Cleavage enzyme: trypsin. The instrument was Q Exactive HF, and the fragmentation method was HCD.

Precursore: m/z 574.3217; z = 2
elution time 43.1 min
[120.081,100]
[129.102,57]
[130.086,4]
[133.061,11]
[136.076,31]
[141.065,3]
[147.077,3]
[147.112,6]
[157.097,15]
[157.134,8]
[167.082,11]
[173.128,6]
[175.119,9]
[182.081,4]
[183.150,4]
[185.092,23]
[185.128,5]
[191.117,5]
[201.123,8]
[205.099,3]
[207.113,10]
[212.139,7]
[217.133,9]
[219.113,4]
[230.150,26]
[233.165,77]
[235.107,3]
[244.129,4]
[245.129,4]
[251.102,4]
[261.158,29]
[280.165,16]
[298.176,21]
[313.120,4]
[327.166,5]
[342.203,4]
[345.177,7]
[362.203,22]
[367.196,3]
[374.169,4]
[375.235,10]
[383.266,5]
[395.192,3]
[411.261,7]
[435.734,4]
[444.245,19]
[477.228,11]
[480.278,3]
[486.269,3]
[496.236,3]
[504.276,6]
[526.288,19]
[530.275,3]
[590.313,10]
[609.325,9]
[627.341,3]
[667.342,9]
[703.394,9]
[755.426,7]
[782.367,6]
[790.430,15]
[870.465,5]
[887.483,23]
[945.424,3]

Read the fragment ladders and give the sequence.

Converting the precursor at m/z 574.3217 (2+) to neutral mass gives 1146.629 Da.

y ladder as read from the C-terminus, with water plus a proton (19.018) as the base:
y1 133.061: +114.043 = N
y3 362.203: +229.142 = a gap consistent with K + T
y4 477.228: +115.025 = D
y5 590.313: +113.085 = L/I
y6 703.394: +113.081 = L/I
y7 790.430: +87.036 = S
Mass difference, last y ion to MH+: 357.21 = a gap, not read here

b ladder, read from the N-terminal end, beginning with a proton (1.007):
b2 261.158: +260.151 = a gap consistent with F + L/I
b 887.483: +626.325 = a gap, not read here
How far from the last b ion to MH+ minus water? 242.14 = a gap consistent with E + L/I, or K + N

b 261.158 plus y 790.430 differs from the neutral mass plus two protons by 97.06 = P
b 887.483 plus y 362.203 differs from the neutral mass plus two protons by 101.04 = T
b 887.483 plus y 133.061 differs from the neutral mass plus two protons by 128.10 = K

From these steps alone: <260.151>PSLLDTKN. Leu and Ile weigh the same, so both are written L.

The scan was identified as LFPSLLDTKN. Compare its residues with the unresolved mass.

260.151 = LF (calculated 260.152)
The whole peptide comes to 1146.628 Da, against 1146.629 measured.

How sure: almost certain, 99%
Fragment ions:
- 120.081: imm. F
- 133.061: y1
- 157.097: PS-CO internal
- 167.082: PS-H2O internal
- 173.128: SL-CO internal
- 185.092: PS internal
- 201.123: SL internal
- 212.139: TK-H2O internal
- 217.133: FP-CO internal
- 230.150: TK internal
- 233.165: a2
- 244.129: y2-NH3
- 245.129: FP internal
- 261.158: b2
- 280.165: PSL-H2O internal
- 298.176: PSL internal
- 342.203: LLD internal
- 345.177: y3-NH3
- 362.203: y3
- 411.261: PSLL internal
- 435.734: y8-NH3²⁺
- 444.245: y8²⁺
- 477.228: y4
- 526.288: PSLLD internal
- 590.313: y5
- 703.394: y6
- 790.430: y7
- 870.465: y8-NH3
- 887.483: b8